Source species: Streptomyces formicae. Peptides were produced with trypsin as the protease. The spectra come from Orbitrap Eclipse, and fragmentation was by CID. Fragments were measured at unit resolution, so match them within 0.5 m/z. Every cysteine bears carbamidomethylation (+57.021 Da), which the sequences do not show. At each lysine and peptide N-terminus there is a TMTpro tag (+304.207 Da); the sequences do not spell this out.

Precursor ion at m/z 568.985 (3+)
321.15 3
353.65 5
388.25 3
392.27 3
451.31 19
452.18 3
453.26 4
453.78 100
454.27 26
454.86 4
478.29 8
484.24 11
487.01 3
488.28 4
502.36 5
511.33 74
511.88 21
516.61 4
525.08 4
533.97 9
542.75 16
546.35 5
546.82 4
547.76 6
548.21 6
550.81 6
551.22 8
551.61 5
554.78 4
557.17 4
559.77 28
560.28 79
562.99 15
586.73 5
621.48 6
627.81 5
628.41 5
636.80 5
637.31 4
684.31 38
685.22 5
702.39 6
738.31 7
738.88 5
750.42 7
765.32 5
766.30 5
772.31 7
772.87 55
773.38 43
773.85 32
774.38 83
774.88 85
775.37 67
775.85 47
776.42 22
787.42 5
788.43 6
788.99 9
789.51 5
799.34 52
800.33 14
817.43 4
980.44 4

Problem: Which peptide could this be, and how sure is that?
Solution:
1) SYEDREGIK (prob. 0.99)

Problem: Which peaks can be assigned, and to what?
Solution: y5^2 = 453.78; y6^2 = 511.33; b4 = 799.34; b3 = 684.31; y1 = 451.31; b6^2 = 542.75; b4+i = 800.33; b6-H2O^2 = 533.97; b5^2 = 478.29; y4 = 750.42; y3 = 621.48; b3+i = 685.22; b8^2 = 627.81; b1 = 392.27; y1+i = 452.18

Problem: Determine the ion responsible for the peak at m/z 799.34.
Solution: m/z 799.34 = b4; the first 4 residues (SYED), charge 1+.

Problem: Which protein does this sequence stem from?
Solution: Single-stranded DNA-binding protein (KY5_4036c, A0A291QC54), residues 87 to 95.

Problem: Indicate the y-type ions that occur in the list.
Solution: y1, y3, y4, y5 and y6.

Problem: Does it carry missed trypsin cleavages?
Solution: The chain stayed uncut after R5, which makes 1.